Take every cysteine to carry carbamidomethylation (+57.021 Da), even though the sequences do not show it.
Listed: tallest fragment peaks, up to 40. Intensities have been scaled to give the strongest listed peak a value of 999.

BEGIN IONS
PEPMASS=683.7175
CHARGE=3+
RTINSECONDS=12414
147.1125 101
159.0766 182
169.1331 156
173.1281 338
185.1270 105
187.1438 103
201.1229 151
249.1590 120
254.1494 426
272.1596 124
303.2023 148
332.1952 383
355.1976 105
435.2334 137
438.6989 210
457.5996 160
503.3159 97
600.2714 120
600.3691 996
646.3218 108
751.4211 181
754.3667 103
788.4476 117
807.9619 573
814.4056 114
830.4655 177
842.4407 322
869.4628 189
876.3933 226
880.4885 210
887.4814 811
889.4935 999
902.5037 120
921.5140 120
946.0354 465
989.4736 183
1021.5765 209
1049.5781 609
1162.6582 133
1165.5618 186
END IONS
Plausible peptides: {"ASLYIRPTFIGTEPSLGVK": "99%"}
Modified residues: none
Formula: C95H153N23O27
Monoisotopic mass: 2048.1306 Da
Error: +0.0 ppm
Share of listed intensity explained: 71%
Protein: Branched-chain-amino-acid aminotransferase, cytosolic (BCAT1, P54687)
Position in protein: 158-176
Species: Homo sapiens
Observed mass: 2048.131 Da
Stretches of unproven order: A1-S2, R6-T8, T12-E13, S15-L16, G17-V18
Explained peaks:
y16^2 889.4935
y6 600.3691
y9 887.4814
b9 1049.5781
y15^2 807.9619
y17^2 946.0354
b3-H2O 254.1494
internal SL-CO 173.1281
y16-H2O^2 880.4885
a9 1021.5765
y9-H2O 869.4628
b2 159.0766
y14^2 751.4211
y8 830.4655
internal SL 201.1229
y3 303.2023
b10 1162.6582
b3 272.1596
b8 902.5037
internal PSLG 355.1976
y1 147.1125
y5 503.3159

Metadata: Material from Homo sapiens was analysed. Recorded for this sample: strain: U2OS; material: whole cell lysate; method: SILAC (light vs heavy arginine), Q Exactive Top10 DDA. Fragmentation type: HCD.